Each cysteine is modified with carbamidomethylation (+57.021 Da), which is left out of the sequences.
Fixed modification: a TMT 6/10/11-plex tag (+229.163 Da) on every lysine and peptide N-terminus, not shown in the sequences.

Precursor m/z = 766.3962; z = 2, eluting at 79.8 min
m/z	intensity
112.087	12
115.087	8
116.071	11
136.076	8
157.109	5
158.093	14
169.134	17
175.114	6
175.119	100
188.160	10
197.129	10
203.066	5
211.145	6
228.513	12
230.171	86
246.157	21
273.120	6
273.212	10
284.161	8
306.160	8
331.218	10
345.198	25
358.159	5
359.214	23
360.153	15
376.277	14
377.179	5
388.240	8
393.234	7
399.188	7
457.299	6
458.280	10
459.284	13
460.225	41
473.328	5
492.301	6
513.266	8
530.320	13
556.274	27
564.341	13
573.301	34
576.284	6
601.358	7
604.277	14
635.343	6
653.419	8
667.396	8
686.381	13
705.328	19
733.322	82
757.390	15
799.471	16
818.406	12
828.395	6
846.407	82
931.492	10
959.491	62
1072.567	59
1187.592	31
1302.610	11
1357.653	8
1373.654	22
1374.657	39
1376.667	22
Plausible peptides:
#1 DDGSELLPVSDR (prob. 0.99)
Theoretical neutral mass: 1530.7729 Da; Matched intensity: 70%; Protein match: ATP-dependent 6-phosphofructokinase subunit alpha (PFK1, P16861); Residues: 582-593; Neutral mass: 1530.778 Da
Annotated peaks: 175.12 y1, 377.18 y3, 573.30 y5, 686.38 y6, 799.47 y7, 1072.57 y10, 1187.59 y11, 345.20 b1, 460.23 b2, 604.28 b4, 733.32 b5, 846.41 b6, 959.49 b7, 157.11 y1-H2O, 158.09 y1-NH3, 273.12 y2-NH3, 360.15 y3-NH3, 556.27 y5-NH3, 828.40 b6-H2O, 576.28 a4, 705.33 a5, 818.41 a6, 931.49 a7, 757.39 precursor-H2O 2+, 169.13 int. PV-CO, 197.13 int. PV, 203.07 int. SD, 211.15 int. LP, 284.16 int. PVS, 399.19 int. PVSD, 112.09 imm R-NH3, 230.17 cleaved tag

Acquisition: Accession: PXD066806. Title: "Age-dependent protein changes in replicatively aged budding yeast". Source organism: Saccharomyces cerevisiae. The sample: strain: BY4743 (diploid); material: isolated nuclei. The proteins had been digested by trypsin. Tandem mass spectra were obtained on Q Exactive.